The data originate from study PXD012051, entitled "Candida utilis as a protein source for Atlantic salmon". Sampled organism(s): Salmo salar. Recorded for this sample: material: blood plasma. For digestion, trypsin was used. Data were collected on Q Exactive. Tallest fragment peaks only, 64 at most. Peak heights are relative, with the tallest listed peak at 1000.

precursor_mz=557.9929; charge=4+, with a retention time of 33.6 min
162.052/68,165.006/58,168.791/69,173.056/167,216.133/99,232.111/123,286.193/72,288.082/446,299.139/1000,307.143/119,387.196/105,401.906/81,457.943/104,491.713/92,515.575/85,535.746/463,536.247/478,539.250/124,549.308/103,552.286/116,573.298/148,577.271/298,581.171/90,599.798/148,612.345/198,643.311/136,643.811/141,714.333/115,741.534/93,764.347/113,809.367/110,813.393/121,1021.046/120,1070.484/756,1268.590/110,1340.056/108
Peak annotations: y2 307.14, y5 577.27, y6 714.33, y7 813.39, y9 1070.48, y9²⁺ 535.75, y10²⁺ 599.80, y11²⁺ 643.31, y13³⁺ 515.58, y14³⁺ 539.25, y11-NH3 1268.59, y13-NH3²⁺ 764.35, a2 299.14, int(DG) 173.06, int(SK) 216.13, int(DGD) 288.08, y9²⁺+i 536.25, y11²⁺+i 643.81
Possible identities:
1. YYDGDAC[+57.0215]VSKPC[+57.0215]VHNGVC[+57.0215]K (near certain, 99%)
PTMs: carbamidomethylation on C7, carbamidomethylation on C12 and carbamidomethylation on C18; Molecular formula: C93H141N27O31S3; Calculated monoisotopic mass: 2227.9449 Da; Precursor mass error: -1.1 ppm; Cleavages seen: 9 of 18; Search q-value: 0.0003; Protein: coagulation factor Xa (f10, A0A1S3MXE9); Residues: 81-99; Species: Salmo salar; Residues whose order the peaks leave open: Y1-D5, C7-V8, P11-C12, N15-V17, C18-K19